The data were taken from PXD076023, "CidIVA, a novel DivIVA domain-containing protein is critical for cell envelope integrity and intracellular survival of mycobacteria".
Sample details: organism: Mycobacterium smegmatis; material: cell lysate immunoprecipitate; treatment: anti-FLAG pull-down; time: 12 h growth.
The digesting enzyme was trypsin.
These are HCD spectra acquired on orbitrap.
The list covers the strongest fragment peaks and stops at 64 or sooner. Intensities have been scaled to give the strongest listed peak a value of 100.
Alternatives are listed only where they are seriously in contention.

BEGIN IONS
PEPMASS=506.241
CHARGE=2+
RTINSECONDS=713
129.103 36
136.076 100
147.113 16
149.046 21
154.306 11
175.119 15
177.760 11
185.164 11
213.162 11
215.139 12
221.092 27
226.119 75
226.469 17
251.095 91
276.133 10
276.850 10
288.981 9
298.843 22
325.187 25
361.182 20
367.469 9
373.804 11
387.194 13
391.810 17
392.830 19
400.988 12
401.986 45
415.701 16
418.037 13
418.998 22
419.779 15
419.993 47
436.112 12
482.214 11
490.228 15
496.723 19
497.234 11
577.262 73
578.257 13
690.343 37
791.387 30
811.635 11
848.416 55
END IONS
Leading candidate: YGTLSEGER (prob. 0.99)
Modified residues: none | Elemental formula: C42H66N12O17 | Matched intensity: 38% | Cleavages seen: 7 of 8 | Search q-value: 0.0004 | Residues whose order the peaks leave open: G7-E8
Ion assignments:
175.119	y1+
361.182	y3+
490.228	y4+
577.262	y5+
690.343	y6+
791.387	y7+
848.416	y8+
221.092	b2+
387.194	y7-H2O++
415.701	y8-H2O++
497.234	parent-H2O++
136.076	imm. Y